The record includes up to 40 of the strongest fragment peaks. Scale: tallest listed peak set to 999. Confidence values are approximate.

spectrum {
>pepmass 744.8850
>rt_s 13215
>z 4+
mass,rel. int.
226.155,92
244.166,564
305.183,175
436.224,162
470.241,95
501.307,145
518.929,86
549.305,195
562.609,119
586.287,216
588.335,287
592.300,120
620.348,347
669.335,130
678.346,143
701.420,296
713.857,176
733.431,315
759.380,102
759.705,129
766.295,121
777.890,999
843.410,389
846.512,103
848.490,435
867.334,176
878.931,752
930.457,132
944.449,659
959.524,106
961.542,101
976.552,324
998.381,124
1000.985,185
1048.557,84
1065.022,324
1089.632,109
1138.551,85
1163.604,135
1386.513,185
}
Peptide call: LRPDRVAMQ[Deamidated]DATAQMAMLQFISSGLPK
Est. probability: 0.85
Other candidates: other, 0.15
Modifications: deamidation on Q9 | Chemical formula: C128H214N36O39S3 | Theoretical neutral mass: 2975.5031 Da | Error: +2.6 ppm | Share of listed intensity explained: 73% | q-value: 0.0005 | Species: Mus musculus | Measured neutral mass: 2975.511 Da
Identified fragments: {"244.17": "y2", "501.31": "y5", "588.34": "y6", "701.42": "y7", "848.49": "y8", "976.55": "y9", "1089.63": "y10", "592.30": "b10²⁺", "678.35": "b12²⁺", "713.86": "b13²⁺", "777.89": "b14²⁺", "518.93": "b14³⁺", "843.41": "b15²⁺", "562.61": "b15³⁺", "878.93": "b16²⁺", "586.29": "b16³⁺", "944.45": "b17²⁺", "1000.99": "b18²⁺", "1065.02": "b19²⁺", "1138.55": "b20²⁺", "759.38": "b20³⁺", "226.16": "y2-H2O", "959.52": "y9-NH3", "669.34": "b12-H2O²⁺"}

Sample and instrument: Sample organism: Mus musculus. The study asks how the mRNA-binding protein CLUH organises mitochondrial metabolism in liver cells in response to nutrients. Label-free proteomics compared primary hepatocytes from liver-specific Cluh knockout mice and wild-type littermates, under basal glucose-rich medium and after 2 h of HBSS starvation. Experimental condition: material: primary hepatocytes; genotype: liver-specific Cluh knockout. Protease: trypsin. Acquired on Q Exactive with HCD.